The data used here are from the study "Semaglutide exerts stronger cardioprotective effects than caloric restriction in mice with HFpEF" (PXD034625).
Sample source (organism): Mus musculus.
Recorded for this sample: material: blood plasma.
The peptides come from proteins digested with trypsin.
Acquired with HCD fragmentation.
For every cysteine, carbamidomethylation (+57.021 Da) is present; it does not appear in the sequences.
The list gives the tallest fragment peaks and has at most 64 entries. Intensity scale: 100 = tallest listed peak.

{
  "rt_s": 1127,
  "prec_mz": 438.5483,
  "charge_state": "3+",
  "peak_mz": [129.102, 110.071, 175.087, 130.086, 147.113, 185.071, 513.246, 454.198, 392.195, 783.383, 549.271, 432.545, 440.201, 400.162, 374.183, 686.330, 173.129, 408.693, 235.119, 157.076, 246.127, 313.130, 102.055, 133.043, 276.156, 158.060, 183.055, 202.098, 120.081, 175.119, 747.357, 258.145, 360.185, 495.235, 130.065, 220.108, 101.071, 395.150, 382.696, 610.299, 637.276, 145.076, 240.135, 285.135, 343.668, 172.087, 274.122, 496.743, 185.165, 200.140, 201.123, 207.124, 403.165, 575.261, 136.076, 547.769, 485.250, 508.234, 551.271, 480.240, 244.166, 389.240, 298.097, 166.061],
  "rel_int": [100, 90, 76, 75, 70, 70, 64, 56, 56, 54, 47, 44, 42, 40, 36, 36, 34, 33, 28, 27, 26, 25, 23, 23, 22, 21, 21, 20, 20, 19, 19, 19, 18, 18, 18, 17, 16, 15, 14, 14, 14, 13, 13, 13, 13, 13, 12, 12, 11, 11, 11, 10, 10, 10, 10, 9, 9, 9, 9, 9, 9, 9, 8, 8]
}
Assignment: W(+15.99)QSLPHCIEK
Confidence in the match: 0.60
Alternative assignments: QW(+15.99)SLPHCIEK 0.10
Labelled peaks for the first candidate:
101.071,Imm-Q
102.055,Imm-E
110.071,Imm-H
129.102,y1-H2O
130.086,y1-NH3
133.043,Imm-C(cam)
147.113,y1
173.129,internal-SL-CO
175.087,a1
201.123,internal-SL
207.124,internal-PH-CO
235.119,internal-PH
246.127,internal-CI-CO
258.145,y2-H2O
274.122,internal-CI
276.156,y2
298.097,internal-HC
313.130,b2-H2O
343.668,y5(2+)
374.183,b6-H2O(2+)
389.240,y3
392.195,y6(2+)
395.150,internal-PHC
400.162,b3-H2O
403.165,internal-CIE
432.545,precursor-H2O(3+)
454.198,b7-H2O(2+)
508.234,internal-LPHC
513.246,b4-H2O
547.769,y9-NH3(2+)
549.271,y4
575.261,b9-H2O(2+)
610.299,b5-H2O
637.276,internal-PHCIE
686.330,y5
747.357,b6-H2O
783.383,y6